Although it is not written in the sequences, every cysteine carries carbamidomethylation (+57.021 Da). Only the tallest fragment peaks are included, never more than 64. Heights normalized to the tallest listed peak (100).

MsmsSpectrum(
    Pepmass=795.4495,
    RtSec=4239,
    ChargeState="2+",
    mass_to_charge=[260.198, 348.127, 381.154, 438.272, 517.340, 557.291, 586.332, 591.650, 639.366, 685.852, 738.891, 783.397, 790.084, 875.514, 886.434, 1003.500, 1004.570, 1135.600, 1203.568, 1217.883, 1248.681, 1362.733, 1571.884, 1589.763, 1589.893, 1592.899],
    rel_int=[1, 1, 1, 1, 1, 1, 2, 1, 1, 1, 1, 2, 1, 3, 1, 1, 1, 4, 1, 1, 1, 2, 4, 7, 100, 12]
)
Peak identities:
260.20 y2
517.34 y5
875.51 y9
1004.57 y10
1135.60 y11
1248.68 y12
1362.73 y13
586.33 b5
438.27 b4-NH3
557.29 b11-NH3^2
1589.89 prec
Ranking:
  KVNLMESALSGSILK (prob. 0.90)
Elemental formula: C69H124N18O22S
Theoretical neutral mass: 1588.8858 Da
Bond coverage: 7 of 14
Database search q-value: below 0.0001
Measured neutral mass: 1588.884 Da
Order taken from the database: K1-V2, S7-S10, G11-I13, L14-K15

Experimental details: The origin of the sample is Flavobacterium johnsoniae. Recorded for this sample: medium: CYE medium. The proteins were cleaved with trypsin. The data come from timsTOF Pro.